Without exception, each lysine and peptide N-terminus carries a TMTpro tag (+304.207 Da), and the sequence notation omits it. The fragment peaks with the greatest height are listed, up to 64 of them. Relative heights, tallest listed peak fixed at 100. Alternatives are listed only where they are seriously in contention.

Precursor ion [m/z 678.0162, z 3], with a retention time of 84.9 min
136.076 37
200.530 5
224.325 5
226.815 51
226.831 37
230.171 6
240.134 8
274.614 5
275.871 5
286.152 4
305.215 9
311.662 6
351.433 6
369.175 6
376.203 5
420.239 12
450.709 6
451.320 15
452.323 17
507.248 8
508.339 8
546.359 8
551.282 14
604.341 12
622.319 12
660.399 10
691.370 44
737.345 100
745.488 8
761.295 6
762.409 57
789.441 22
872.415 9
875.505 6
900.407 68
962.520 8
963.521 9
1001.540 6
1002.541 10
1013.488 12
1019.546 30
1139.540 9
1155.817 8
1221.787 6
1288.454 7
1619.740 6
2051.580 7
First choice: DMADYIGSLASTSLQR
Chance of being right: 0.99
Alternatives: none close
PTMs: only the fixed ones; Chemical formula: C80[13C]7H143N21[15N]2O30S; Theoretical neutral mass: 2031.0267 Da; Precursor mass error: +0.0 ppm; Cleavages seen: 11 of 15; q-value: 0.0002; Observed mass: 2031.027 Da; Residues the ladder does not order: T12-R16
Fragment ions: Y immonium at 136.076, y2-NH3 at 286.152, tag ion at 305.215, b1 at 420.239, b2 at 551.282, y5 at 604.341, b3 at 622.319, y6 at 691.370, b4 at 737.345, y7 at 762.409, a5 at 872.415, y8 at 875.505, b5 at 900.407, y9 at 962.520, y9 13C at 963.521, y10-H2O at 1001.540, b6 at 1013.488, y10 at 1019.546, b8-H2O at 1139.540

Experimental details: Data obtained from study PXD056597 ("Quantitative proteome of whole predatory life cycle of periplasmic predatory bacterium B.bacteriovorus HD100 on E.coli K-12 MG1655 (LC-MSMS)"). The sample material stems from Bdellovibrio bacteriovorus HD100. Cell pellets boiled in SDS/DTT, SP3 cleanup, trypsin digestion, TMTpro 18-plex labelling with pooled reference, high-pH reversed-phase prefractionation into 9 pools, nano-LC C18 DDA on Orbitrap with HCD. Conditions of this sample: strain: HD100 and K-12 MG1655; material: cell pellet; genotype: wild type; medium: Ca/HEPES buffer. Enzymatic digestion was performed using trypsin. The mass spectrometer was Orbitrap Fusion Lumos.